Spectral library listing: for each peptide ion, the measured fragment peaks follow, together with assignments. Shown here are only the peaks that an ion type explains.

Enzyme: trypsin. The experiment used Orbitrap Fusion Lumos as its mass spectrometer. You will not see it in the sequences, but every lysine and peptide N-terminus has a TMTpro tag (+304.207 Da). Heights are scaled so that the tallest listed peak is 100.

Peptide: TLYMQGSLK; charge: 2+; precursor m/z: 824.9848
305.213(43)[tag ion] 378.267(16)[a1] 406.262(100)[b1] 451.319(88)[y1] 491.352(15)[a2] 501.336(15)[b2-H2O] 519.345(64)[b2] 564.406(20)[y2] 651.439(29)[y3] 654.415(26)[a3]
682.407(84)[b3] 708.456(67)[y4] 813.452(38)[b4] 836.519(35)[y5] 941.513(32)[b5] 967.559(29)[y6] 968.565(33)[y6 13C] 1085.561(31)[b7] 1130.621(15)[y7]
Estimated confidence: 0.99